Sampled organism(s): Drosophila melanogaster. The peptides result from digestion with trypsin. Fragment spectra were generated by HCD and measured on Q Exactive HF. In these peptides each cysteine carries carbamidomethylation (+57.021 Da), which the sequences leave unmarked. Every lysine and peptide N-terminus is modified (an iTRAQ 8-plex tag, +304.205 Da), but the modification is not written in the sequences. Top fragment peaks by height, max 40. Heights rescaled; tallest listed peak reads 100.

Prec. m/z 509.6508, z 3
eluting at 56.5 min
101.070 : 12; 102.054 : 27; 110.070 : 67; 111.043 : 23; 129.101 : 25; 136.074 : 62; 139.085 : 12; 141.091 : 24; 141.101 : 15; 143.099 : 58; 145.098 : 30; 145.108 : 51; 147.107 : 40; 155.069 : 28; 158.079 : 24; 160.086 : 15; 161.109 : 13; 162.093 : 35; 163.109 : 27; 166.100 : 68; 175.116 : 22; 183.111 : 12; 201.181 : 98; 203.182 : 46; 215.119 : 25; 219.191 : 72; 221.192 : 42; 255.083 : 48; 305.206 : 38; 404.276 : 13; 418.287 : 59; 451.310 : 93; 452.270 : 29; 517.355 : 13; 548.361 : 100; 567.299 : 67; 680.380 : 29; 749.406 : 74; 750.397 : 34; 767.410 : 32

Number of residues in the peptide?
8 residues.

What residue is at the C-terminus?
The residue is lysine (K).

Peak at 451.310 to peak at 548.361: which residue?
Delta = 97.051; match: proline (P) (residue mass 97.053).

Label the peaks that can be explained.
y2 at 548.361, y1 at 451.310, b4-H2O at 749.406, b2 at 567.299, cleaved tag at 305.206, b4 at 767.410, b3 at 680.380, b1 at 452.270

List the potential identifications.
#1 FDISIVPK (confident)

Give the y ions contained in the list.
y1 and y2.

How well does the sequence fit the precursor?
The calculated m/z comes out at 509.6516, for an error of -1.5 ppm.

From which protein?
Coatomer subunit gamma (gammaCOP, Q8I0G5), residues 583 to 590 (other genes whose proteins hold it: 1).